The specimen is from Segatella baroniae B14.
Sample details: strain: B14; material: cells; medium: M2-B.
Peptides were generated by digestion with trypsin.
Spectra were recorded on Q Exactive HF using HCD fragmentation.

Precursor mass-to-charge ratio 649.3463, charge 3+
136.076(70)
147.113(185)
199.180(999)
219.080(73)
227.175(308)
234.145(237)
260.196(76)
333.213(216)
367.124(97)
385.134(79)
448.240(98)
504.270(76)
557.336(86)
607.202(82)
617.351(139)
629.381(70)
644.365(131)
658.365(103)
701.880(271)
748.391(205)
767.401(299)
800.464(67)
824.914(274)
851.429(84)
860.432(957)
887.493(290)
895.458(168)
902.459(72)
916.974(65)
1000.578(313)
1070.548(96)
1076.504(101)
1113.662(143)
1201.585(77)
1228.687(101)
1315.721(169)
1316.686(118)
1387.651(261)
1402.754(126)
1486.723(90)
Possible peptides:
- LIADMSSDILSRPVDVSK (99%)
PTMs: none
Error: -1.0 ppm
Backbone bonds with an ion: 16 of 17
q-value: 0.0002
Source protein: Phosphoserine aminotransferase (serC, D8DWG2)
Position in protein: 163-180
Organism: Segatella baroniae
Observed mass: 1945.017 Da
Peak assignments:
| m/z | ion |
|---|---|
| 147.113 | y1 |
| 199.180 | a2 |
| 219.080 | int MS |
| 227.175 | b2 |
| 234.145 | y2 |
| 333.213 | y3 |
| 448.240 | y4 |
| 557.336 | y10 2+ |
| 644.365 | y6 |
| 658.365 | y12 2+ |
| 701.880 | y13 2+ |
| 767.401 | y14 2+ |
| 800.464 | y7 |
| 824.914 | y15 2+ |
| 851.429 | y16-H2O 2+ |
| 860.432 | y16 2+ |
| 887.493 | y8 |
| 916.974 | y17 2+ |
| 1000.578 | y9 |
| 1113.662 | y10 |
| 1228.687 | y11 |
| 1315.721 | y12 |
| 1402.754 | y13 |